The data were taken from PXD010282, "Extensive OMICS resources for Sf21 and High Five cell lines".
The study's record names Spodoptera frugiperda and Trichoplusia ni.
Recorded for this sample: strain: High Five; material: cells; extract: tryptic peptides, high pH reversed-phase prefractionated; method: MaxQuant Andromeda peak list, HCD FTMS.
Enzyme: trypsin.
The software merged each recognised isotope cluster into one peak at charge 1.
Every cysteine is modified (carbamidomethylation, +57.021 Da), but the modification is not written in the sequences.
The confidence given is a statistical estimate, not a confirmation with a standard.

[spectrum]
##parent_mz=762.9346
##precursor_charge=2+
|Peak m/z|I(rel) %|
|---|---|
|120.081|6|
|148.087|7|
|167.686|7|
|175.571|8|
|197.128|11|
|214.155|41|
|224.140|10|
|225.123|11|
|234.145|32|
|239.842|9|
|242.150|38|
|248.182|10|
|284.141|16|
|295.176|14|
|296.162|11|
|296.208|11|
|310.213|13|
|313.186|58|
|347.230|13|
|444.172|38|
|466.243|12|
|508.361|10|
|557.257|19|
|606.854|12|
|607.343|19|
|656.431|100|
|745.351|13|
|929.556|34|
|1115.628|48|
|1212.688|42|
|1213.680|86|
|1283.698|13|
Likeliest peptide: QLAPWCIPLVISK
Assignment confidence: 0.99
Not ruled out: none
Modifications: only the fixed ones | Error: +0.8 ppm | Cleavages seen: 7 of 12 | Order taken from the database: Q1-L2, C6-I7, P8-V10, S12-K13
Labelled peaks: 656.431 y6, 313.186 b3, 1115.628 y9, 1212.688 y10, 214.155 a2, 444.172 PWC internal, 242.150 b2, 929.556 y8, 234.145 y2, 557.257 PWCI internal, 284.141 PW internal, 295.176 b3-H2O, 310.213 PLV internal, 347.230 y3, 1283.698 y11, 606.854 y10(2+), 225.123 b2-NH3, 296.162 b3-NH3, 224.140 b2-H2O